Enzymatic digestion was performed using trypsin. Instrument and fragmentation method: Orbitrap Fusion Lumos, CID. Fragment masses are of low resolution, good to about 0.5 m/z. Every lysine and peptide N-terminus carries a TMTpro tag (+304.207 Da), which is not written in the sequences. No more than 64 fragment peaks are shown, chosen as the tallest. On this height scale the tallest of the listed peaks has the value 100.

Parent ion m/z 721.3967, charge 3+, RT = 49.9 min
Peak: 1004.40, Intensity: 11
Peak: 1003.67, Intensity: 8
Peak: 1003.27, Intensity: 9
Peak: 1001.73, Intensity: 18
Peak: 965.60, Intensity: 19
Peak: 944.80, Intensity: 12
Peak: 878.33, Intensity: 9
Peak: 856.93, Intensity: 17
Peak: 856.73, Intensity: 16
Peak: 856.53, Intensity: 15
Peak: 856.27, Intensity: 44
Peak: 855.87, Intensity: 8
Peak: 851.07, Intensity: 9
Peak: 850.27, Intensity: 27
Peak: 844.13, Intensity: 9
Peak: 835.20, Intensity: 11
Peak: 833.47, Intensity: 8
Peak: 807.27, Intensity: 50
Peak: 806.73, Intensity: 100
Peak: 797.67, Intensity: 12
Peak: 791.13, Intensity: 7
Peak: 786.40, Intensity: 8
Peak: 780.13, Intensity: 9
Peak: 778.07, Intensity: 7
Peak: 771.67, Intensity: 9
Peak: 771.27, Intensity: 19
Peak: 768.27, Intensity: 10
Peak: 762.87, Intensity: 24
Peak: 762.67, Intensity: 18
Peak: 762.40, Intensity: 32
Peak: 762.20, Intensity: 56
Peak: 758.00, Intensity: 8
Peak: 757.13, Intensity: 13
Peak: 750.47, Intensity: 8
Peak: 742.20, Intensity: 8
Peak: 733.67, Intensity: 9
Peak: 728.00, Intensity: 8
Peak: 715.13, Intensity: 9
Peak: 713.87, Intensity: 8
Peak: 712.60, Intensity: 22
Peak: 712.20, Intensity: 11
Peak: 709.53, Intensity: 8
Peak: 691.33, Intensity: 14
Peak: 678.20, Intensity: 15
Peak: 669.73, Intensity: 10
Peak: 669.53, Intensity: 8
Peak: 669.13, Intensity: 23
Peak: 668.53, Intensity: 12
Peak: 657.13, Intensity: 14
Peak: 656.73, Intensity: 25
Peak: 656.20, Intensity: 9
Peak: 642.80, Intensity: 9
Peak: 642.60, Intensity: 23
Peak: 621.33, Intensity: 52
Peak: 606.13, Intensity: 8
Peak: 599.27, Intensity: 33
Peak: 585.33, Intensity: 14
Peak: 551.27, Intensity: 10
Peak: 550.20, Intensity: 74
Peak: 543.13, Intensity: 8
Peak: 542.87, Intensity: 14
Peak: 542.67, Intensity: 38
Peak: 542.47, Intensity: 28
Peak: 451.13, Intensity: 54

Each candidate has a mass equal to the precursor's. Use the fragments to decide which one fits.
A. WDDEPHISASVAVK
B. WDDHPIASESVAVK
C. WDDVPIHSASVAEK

A, namely WDDEPHISASVAVK.

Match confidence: 99%
Interpreted peaks:
| m/z | ion |
|---|---|
| 451.13 | y1 |
| 542.67 | b6^2 |
| 550.20 | y2 |
| 551.27 | y2 13C |
| 599.27 | b7^2 |
| 606.13 | b2 |
| 621.33 | y3 |
| 642.60 | b8^2 |
| 656.73 | y10^2 |
| 678.20 | b9^2 |
| 762.20 | b11-H2O^2 |
| 771.27 | b11^2 |
| 806.73 | b12^2 |
| 807.27 | y5 |
| 850.27 | b4 |
| 851.07 | b4 13C |
| 856.27 | b13^2 |
| 878.33 | y6 |
| 965.60 | y7 |